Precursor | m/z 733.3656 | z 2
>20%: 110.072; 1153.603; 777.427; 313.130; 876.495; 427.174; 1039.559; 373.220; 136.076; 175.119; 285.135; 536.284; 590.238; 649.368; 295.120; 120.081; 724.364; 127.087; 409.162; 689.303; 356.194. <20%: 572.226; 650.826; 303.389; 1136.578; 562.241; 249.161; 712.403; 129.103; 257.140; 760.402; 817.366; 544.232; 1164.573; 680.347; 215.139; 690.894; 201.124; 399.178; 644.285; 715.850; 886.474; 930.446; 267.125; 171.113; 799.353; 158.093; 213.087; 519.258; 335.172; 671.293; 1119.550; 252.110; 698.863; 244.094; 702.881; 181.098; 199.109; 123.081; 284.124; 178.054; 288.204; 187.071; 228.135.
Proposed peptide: (+27.99)-FHNYVQLYPTR
P(correct): 0.85
Not ruled out: -
Modified residues: formylation on the N-terminus; Neutral mass: 1464.717 Da; Order not shown by the fragments: F1-H2, P9-T10
Assigned peaks:
- y1, 175.119
- y3, 373.220
- y4, 536.284
- y5, 649.368
- y6, 777.427
- y7, 876.495
- y8, 1039.559
- y9, 1153.603
- b2, 313.130
- b3, 427.174
- b4, 590.238
- b5, 689.303
- b6, 817.366
- b7, 930.446
- y1-NH3, 158.093
- y3-NH3, 356.194
- y4-NH3, 519.258
- y6-NH3, 760.402
- y9-NH3, 1136.578
- b2-H2O, 295.120
- b3-H2O, 409.162
- b4-H2O, 572.226
- b5-H2O, 671.293
- b6-H2O, 799.353
- a2, 285.135
- a3, 399.178
- a4, 562.241
- p-H2O^2+, 724.364
- internal-PT-CO, 171.113
- internal-PT-H2O, 181.098
- internal-PT, 199.109
- internal-VQ, 228.135
- internal-HN, 252.110
- H immonium, 110.072
- F immonium, 120.081
- Y immonium, 136.076

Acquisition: The sample under study is from Methanococcus maripaludis. The study asks which genes and proteins of the methanogenic archaeon Methanococcus maripaludis respond to selenium supply. Five replicate cultures grown with selenite (culture 0) were serially passaged eight times in selenium-free medium (cultures 1 to 8), and the proteome and transcriptome of selenium-adequate and selenium-depleted cells were compared. Selenium sources and putative transporter mutants were further tested with a reporter strain. Sample details: strain: JJ (DSM 2067); genome: CP026606; material: cells; medium: McSe medium. Peptides were produced with trypsin as the protease. Instrument: Q Exactive; fragmentation: HCD.